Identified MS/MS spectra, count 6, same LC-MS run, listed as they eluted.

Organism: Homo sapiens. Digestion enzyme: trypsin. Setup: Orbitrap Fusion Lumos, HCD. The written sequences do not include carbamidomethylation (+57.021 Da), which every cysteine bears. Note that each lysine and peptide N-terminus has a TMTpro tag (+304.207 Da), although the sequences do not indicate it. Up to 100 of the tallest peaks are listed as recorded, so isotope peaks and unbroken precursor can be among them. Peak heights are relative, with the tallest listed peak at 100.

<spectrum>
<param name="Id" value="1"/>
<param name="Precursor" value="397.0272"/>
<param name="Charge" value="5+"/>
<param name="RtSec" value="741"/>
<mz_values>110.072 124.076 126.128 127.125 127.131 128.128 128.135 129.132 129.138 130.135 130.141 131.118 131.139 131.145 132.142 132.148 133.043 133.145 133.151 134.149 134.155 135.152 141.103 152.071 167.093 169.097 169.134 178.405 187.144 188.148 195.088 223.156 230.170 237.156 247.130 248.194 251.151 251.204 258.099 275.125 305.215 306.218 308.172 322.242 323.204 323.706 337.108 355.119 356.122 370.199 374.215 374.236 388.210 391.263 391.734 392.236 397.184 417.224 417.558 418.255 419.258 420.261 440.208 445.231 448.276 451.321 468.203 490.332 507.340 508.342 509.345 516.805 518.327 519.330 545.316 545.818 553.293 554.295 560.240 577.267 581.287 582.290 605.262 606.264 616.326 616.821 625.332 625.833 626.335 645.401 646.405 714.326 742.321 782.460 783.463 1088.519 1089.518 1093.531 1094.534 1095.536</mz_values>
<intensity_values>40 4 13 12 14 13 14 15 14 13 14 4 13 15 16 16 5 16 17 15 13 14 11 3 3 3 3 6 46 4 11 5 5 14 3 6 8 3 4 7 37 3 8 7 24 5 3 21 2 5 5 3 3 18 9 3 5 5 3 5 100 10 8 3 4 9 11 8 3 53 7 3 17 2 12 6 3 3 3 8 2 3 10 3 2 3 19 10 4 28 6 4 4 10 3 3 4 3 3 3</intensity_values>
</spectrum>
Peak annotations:
y1 +K: 451.321
y2 +G: 508.342
y3 +H: 645.401
y3²⁺: 323.204
y4 +H: 782.460
y4²⁺: 391.734
y5²⁺ +L: 448.276
y6²⁺ +H: 516.805
y7²⁺ +G: 545.316
y8²⁺ +C: 625.332
y8³⁺: 417.224
b1 +N: 419.258
b2 +V: 518.327
y8-NH3²⁺: 616.821
a1: 391.263
a2: 490.332
GH-CO internal: 167.093
GH internal: 195.088
HL-CO internal: 223.156
HH-CO internal: 247.130
HL internal: 251.151
HH internal: 275.125
GHL internal: 308.172
CGH internal: 355.119
HLH internal: 388.210
GHLH internal: 445.231
LCGH internal: 468.203
imm H: 110.072
imm C(cam): 133.043
intact tag: 305.215
tag reporter: 126.128
tag reporter: 127.125
tag reporter: 127.131
tag reporter: 128.128
tag reporter: 128.135
tag reporter: 129.132
tag reporter: 129.138
tag reporter: 130.135
tag reporter: 130.141
tag reporter: 131.139
tag reporter: 131.145
tag reporter: 132.142
tag reporter: 132.148
tag reporter: 133.145
tag reporter: 133.151
tag reporter: 134.149
tag reporter: 134.155
tag reporter: 135.152
intact tag iso1: 306.218
y3²⁺ iso1: 323.706
CGH internal iso1: 356.122
y4²⁺ iso1: 392.236
y8³⁺ iso1: 417.558
b1 iso1: 420.261
y2 iso1: 509.345
b2 iso1: 519.330
y7²⁺ iso1: 545.818
y8²⁺ iso1: 625.833
y8²⁺ iso2: 626.335
y3 iso1: 646.405
y4 iso1: 783.463
Candidate: NVTLCGHLHHGK (almost certain)
Calculated mass: 1980.0973 Da
Order taken from the database: T3-L4

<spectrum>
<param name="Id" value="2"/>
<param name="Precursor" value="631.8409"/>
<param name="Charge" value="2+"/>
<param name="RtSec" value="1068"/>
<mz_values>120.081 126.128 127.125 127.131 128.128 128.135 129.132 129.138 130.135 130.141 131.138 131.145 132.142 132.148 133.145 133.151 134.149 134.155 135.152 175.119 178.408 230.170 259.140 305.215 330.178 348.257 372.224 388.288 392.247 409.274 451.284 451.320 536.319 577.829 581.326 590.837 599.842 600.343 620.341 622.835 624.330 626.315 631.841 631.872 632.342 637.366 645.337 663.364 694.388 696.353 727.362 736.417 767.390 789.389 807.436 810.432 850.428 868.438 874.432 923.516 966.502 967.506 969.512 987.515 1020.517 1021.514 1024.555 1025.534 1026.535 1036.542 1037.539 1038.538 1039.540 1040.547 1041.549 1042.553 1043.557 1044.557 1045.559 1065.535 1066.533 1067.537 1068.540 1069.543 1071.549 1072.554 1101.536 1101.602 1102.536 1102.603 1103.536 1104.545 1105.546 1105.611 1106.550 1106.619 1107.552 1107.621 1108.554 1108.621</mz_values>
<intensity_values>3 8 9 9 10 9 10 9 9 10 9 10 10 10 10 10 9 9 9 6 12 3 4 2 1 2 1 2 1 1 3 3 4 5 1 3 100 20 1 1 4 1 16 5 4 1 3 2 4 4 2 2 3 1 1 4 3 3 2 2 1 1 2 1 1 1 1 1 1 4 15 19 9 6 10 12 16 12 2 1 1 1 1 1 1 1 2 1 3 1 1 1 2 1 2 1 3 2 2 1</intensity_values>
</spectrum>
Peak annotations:
y1 +R: 175.119
y4 +FLT: 536.319
y5 +T: 637.366
b1 +S: 392.247
b3 +SM(ox): 626.315
b4 +T: 727.362
b5 +F: 874.432
b6 +L: 987.515
y2-NH3: 259.140
y3-NH3: 372.224
y5-NH3: 620.341
y7-CH4SO: 807.436
b4-CH4SO: 663.364
b5-CH4SO: 810.432
b6-CH4SO: 923.516
b6-H2O: 969.512
a2: 451.284
prec-CH4SO²⁺: 599.842
prec-H2O²⁺: 622.835
prec²⁺: 631.841
imm F: 120.081
intact tag: 305.215
tag reporter: 126.128
tag reporter: 127.125
tag reporter: 127.131
tag reporter: 128.128
tag reporter: 128.135
tag reporter: 129.132
tag reporter: 129.138
tag reporter: 130.135
tag reporter: 130.141
tag reporter: 131.138
tag reporter: 131.145
tag reporter: 132.142
tag reporter: 132.148
tag reporter: 133.145
tag reporter: 133.151
tag reporter: 134.149
tag reporter: 134.155
tag reporter: 135.152
prec-CH4SO²⁺ iso1: 600.343
prec²⁺ iso1: 632.342
Candidate: SSM(ox)TFLTR (highly likely)
Calculated mass: 1261.6661 Da
Order taken from the database: S2-M3

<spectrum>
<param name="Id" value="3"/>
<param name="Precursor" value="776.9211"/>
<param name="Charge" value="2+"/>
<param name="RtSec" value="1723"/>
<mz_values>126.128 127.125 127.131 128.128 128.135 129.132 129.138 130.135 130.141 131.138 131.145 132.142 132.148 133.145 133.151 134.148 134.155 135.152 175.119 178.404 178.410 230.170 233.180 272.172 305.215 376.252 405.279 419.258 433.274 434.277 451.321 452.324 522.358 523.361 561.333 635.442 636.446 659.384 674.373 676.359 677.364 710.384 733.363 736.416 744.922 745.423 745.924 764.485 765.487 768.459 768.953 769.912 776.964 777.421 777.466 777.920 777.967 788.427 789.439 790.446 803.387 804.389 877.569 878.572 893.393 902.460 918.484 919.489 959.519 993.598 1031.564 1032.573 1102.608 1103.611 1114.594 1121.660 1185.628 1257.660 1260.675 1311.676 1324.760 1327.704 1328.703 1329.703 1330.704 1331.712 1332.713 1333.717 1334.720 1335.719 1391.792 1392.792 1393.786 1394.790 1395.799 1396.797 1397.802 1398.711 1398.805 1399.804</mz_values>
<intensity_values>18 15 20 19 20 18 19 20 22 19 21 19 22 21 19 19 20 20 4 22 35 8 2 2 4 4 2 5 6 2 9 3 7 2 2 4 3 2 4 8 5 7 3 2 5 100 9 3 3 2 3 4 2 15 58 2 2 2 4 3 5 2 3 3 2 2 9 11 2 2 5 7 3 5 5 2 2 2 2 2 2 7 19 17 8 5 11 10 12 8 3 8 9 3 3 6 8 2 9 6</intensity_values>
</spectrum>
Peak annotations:
y1 +R: 175.119
y6: 659.384
y7 +E: 788.427
b1 +A: 376.252
prec-CH4SO²⁺: 744.922
intact tag: 305.215
tag reporter: 126.128
tag reporter: 127.125
tag reporter: 127.131
tag reporter: 128.128
tag reporter: 128.135
tag reporter: 129.132
tag reporter: 129.138
tag reporter: 130.135
tag reporter: 130.141
tag reporter: 131.138
tag reporter: 131.145
tag reporter: 132.142
tag reporter: 132.148
tag reporter: 133.145
tag reporter: 133.151
tag reporter: 134.148
tag reporter: 134.155
tag reporter: 135.152
Candidate: AM(ox)LEEQLTAAR (highly likely)
Calculated mass: 1551.8251 Da
Order taken from the database: M2-E4, Q6-A10
Likely interfering peptide: QQDLEIAK [z=2] - y1 451.321, y2 522.358, b2 561.333, y3 635.442, b3 676.359, y4 764.485, b4 789.439, y5 877.569, b5 918.484, b6 1031.564, b7 1102.608

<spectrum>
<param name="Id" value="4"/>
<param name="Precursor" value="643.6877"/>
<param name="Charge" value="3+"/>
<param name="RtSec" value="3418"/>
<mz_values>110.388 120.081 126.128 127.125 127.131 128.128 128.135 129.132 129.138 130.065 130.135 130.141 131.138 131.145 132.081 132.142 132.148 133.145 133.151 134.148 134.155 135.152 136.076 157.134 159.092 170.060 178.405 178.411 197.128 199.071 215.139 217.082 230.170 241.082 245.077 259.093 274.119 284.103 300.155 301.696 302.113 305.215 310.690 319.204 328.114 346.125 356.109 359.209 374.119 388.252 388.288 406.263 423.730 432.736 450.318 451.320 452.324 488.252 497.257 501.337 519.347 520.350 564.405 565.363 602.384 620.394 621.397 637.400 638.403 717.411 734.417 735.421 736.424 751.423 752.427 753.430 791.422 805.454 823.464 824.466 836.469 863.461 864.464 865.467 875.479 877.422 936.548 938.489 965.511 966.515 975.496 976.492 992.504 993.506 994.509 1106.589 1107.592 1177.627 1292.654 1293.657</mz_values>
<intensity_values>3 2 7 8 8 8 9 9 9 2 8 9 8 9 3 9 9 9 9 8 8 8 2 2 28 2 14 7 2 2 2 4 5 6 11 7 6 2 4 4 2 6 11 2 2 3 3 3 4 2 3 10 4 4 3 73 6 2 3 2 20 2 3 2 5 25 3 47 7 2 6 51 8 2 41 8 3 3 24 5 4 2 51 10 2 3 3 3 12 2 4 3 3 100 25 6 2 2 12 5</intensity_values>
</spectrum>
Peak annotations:
y1 +K: 451.320
y2 +W: 637.400
y2²⁺: 319.204
y3 +D: 752.427
y4 +A: 823.464
y5 +L: 936.548
b1 +T: 406.263
b2 +L: 519.347
b3 +T: 620.394
b4 +D: 735.421
b5 +E: 864.464
b6 +E: 993.506
b7 +L: 1106.589
b8 +A: 1177.627
b9 +D: 1292.654
y2-NH3²⁺: 310.690
y3-H2O: 734.417
y4-H2O: 805.454
b2-H2O: 501.337
b3-H2O: 602.384
b4-H2O: 717.411
b6-H2O: 975.496
a5: 836.469
a6: 965.511
LT-H2O internal: 197.128
TD-H2O internal: 199.071
LT internal: 215.139
TD internal: 217.082
EE-H2O internal: 241.082
DE internal: 245.077
EE internal: 259.093
DW-CO internal: 274.119
LAD internal: 300.155
DW internal: 302.113
TDE-H2O internal: 328.114
TDE internal: 346.125
DEE-H2O internal: 356.109
DEE internal: 374.119
imm W: 159.092
intact tag: 305.215
tag reporter: 126.128
tag reporter: 127.125
tag reporter: 127.131
tag reporter: 128.128
tag reporter: 128.135
tag reporter: 129.132
tag reporter: 129.138
tag reporter: 130.135
tag reporter: 130.141
tag reporter: 131.138
tag reporter: 131.145
tag reporter: 132.142
tag reporter: 132.148
tag reporter: 133.145
tag reporter: 133.151
tag reporter: 134.148
tag reporter: 134.155
tag reporter: 135.152
y1 iso1: 452.324
b2 iso1: 520.350
b3 iso1: 621.397
y2 iso1: 638.403
b4 iso1: 736.424
y3 iso1: 753.430
y4 iso1: 824.466
b5 iso1: 865.467
a6 iso1: 966.515
b6-H2O iso1: 976.492
b6 iso1: 994.509
b7 iso1: 1107.592
b9 iso1: 1293.657
Candidate: TLTDEELADWK (almost certain)
Calculated mass: 1928.0388 Da
Order taken from the database: none

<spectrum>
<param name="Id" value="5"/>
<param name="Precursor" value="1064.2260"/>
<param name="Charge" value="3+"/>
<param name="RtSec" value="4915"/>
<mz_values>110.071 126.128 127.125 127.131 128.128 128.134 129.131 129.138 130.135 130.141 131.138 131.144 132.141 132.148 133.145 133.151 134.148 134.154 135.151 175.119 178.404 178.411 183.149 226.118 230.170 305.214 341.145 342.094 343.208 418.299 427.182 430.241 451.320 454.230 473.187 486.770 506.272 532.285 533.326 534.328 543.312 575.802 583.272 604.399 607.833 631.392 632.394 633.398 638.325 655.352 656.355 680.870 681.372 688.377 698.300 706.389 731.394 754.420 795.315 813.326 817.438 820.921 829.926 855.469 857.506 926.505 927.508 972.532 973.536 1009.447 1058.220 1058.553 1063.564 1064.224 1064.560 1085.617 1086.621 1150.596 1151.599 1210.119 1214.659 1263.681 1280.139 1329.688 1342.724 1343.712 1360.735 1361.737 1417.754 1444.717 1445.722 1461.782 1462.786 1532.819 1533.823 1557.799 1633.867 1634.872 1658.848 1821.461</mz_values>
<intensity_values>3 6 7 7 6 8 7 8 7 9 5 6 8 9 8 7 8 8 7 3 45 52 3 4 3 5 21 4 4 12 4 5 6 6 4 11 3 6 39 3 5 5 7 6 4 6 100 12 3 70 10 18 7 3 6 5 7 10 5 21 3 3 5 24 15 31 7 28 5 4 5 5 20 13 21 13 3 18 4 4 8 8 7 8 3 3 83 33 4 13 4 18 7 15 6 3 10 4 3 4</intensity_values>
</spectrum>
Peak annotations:
y1 +R: 175.119
y3 +PA: 343.208
y4 +S: 430.241
y6 +PQ: 655.352
y7 +V: 754.420
y8 +T: 855.469
y9 +A: 926.505
y10²⁺ +H: 532.285
y11 +S: 1150.596
y11²⁺: 575.802
y12 +L: 1263.681
y13 +P: 1360.735
y13²⁺: 680.870
y14 +T: 1461.782
y14²⁺: 731.394
y15 +A: 1532.819
y16 +T: 1633.867
y16²⁺: 817.438
y24²⁺: 1280.139
b1 +I: 418.299
b2 +D: 533.326
b3 +V: 632.394
b5 +PQ: 857.506
b6 +D: 972.532
b7 +L: 1085.617
b8 +E: 1214.659
b9 +D: 1329.688
b10 +D: 1444.717
b11 +L: 1557.799
b12 +T: 1658.848
y6-NH3: 638.325
y13-H2O: 1342.724
b20-H2O²⁺: 1210.119
a3: 604.399
prec-H2O³⁺: 1058.220
prec³⁺: 1064.224
PQ internal: 226.118
PQD internal: 341.145
PQDL internal: 454.230
DLED internal: 473.187
PLSHA internal: 506.272
PQDLE internal: 583.272
PQDLED internal: 698.300
imm H: 110.071
intact tag: 305.214
tag reporter: 126.128
tag reporter: 127.125
tag reporter: 127.131
tag reporter: 128.128
tag reporter: 128.134
tag reporter: 129.131
tag reporter: 129.138
tag reporter: 130.135
tag reporter: 130.141
tag reporter: 131.138
tag reporter: 131.144
tag reporter: 132.141
tag reporter: 132.148
tag reporter: 133.145
tag reporter: 133.151
tag reporter: 134.148
tag reporter: 134.154
tag reporter: 135.151
b2 iso1: 534.328
b3 iso1: 633.398
y6 iso1: 656.355
y13²⁺ iso1: 681.372
y9 iso1: 927.508
b6 iso1: 973.536
prec-H2O³⁺ iso1: 1058.553
prec³⁺ iso1: 1064.560
b7 iso1: 1086.621
y11 iso1: 1151.599
y13 iso1: 1361.737
b10 iso1: 1445.722
y14 iso1: 1462.786
y15 iso1: 1533.823
y16 iso1: 1634.872
Candidate: IDVPQDLEDDLTATPLSHATVPQSPAR (almost certain)
Calculated mass: 3189.6478 Da
Order taken from the database: P4-Q5, P22-Q23, P25-A26

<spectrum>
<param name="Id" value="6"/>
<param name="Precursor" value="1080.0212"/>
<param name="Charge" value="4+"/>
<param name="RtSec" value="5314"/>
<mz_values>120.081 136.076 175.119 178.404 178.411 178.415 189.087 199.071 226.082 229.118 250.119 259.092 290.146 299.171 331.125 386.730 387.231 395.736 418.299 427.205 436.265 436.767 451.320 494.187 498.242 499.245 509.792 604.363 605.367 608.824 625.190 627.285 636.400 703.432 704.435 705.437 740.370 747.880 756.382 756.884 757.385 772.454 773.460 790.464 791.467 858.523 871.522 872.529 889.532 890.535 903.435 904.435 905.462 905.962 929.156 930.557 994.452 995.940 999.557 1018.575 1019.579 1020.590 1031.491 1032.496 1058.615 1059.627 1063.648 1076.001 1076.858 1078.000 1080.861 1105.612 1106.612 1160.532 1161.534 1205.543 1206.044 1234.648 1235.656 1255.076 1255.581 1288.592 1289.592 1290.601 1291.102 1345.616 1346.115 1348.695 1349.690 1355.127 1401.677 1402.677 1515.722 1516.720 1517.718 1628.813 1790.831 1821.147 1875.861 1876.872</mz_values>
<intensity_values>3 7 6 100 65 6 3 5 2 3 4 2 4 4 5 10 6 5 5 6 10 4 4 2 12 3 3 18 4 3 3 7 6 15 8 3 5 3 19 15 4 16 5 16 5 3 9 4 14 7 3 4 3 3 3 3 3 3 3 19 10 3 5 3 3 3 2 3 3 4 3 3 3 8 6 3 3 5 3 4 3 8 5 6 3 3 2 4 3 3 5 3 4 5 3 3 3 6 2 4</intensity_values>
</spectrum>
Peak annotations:
y1 +R: 175.119
y2 +D: 290.146
y3 +H: 427.205
y4 +A: 498.242
y5 +E: 627.285
y6 +L: 740.370
y7 +Y: 903.435
y8 +Q: 1031.491
y9 +E: 1160.532
y10 +Q: 1288.592
y11 +L: 1401.677
y12 +N: 1515.722
y13 +L: 1628.813
y15 +SC: 1875.861
y17²⁺ +FQ: 1076.001
b1 +L: 418.299
b3 +GE: 604.363
b4 +V: 703.432
b5 +S: 790.464
b6 +V: 889.532
b7 +E: 1018.575
b8 +S: 1105.612
b9 +E: 1234.648
b10 +N: 1348.695
y22-NH3²⁺: 1345.616
b5-H2O: 772.454
b6-H2O: 871.522
VQA internal: 299.171
SEN internal: 331.125
SENY internal: 494.187
imm F: 120.081
imm Y: 136.076
y4 iso1: 499.245
b3 iso1: 605.367
b4 iso1: 704.435
b4 iso2: 705.437
b5-H2O iso1: 773.460
b5 iso1: 791.467
b6-H2O iso1: 872.529
b6 iso1: 890.535
y7 iso1: 904.435
b7 iso1: 1019.579
b7 iso2: 1020.590
y8 iso1: 1032.496
b8 iso1: 1106.612
y9 iso1: 1161.534
b9 iso1: 1235.656
y10 iso1: 1289.592
y10 iso2: 1290.601
y22-NH3²⁺ iso1: 1346.115
b10 iso1: 1349.690
y11 iso1: 1402.677
y12 iso1: 1516.720
y12 iso2: 1517.718
y15 iso1: 1876.872
Candidate: LGEVSVESENYVQAVEEFQSCLNLQEQYLEAHDR (almost certain)
Calculated mass: 4316.0504 Da
Order taken from the database: G2-E3, Y11-E17, F18-Q19, S20-C21